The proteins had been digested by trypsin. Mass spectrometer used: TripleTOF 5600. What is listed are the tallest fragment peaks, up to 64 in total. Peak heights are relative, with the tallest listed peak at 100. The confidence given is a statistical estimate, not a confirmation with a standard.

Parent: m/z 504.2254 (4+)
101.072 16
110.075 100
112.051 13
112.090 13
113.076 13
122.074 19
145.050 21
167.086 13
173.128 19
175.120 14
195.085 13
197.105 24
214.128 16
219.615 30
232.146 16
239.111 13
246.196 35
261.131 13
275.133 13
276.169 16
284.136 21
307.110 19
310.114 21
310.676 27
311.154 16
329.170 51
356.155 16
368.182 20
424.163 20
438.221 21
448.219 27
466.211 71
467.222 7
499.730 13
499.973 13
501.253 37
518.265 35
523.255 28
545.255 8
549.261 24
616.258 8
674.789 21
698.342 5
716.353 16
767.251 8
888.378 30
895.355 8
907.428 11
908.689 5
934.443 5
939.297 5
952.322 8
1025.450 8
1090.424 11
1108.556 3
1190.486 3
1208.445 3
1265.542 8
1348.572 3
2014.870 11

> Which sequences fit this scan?
GRDHTVSATHGDM(+15.99)DQNTR
Confidence: secure
Could also be: none

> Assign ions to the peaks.
imm Q (101.072); y1 (175.120); b2-NH3 (197.105); b2 (214.128); b5-H2O++ (275.133); y2 (276.169); b5++ (284.136); int. HGD (310.114); b7-H2O++ (368.182); a4 (438.221); b4 (466.211); p-H2O++++ (499.730); p-NH3++++ (499.973); y4 (518.265); b5-H2O (549.261); y5-NH3 (616.258); y12++ (674.789); y8-CH4SO (888.378); y7 (895.355); b9-H2O (907.428); y10 (1190.486); y12 (1348.572)

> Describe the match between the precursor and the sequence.
A theoretical m/z of 504.2252 puts the error at +0.3 ppm.

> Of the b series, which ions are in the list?
b2, b4 and b5.

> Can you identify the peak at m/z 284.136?
The ion b5++ accounts for m/z 284.136: the first 5 residues (GRDHT), charge 2+.

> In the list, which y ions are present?
y1, y2, y4, y7, y10 and y12.